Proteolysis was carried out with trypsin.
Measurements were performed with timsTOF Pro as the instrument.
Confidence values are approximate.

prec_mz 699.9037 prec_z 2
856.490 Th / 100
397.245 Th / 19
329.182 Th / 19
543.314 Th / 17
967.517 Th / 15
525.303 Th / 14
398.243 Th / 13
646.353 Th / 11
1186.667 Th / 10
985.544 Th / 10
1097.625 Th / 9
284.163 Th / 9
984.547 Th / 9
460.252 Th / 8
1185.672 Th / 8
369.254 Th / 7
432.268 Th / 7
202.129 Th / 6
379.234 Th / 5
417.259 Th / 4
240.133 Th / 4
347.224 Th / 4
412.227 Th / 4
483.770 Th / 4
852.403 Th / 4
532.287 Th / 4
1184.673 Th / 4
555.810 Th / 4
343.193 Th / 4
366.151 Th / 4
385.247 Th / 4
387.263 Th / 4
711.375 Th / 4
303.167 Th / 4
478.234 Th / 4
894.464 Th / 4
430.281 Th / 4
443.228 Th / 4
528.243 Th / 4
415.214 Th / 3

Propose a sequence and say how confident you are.
1. TISLQPISVQGQK (0.99)

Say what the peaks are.
- b3-H2O, 284.163
- internal SLQ, 329.182
- b4-H2O, 397.245
- y4-NH3, 443.228
- y4, 460.252
- y9-H2O++, 483.770
- b5-H2O, 525.303
- b5, 543.314
- y6, 646.353
- y8, 856.490
- y9-NH3, 967.517
- y9, 984.547
- y9 isotope, 985.544
- y10, 1097.625
- y11, 1184.673

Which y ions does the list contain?
y4, y6, y8, y9, y10 and y11.

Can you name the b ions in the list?
b5.

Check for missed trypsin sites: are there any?
Missed sites: 0.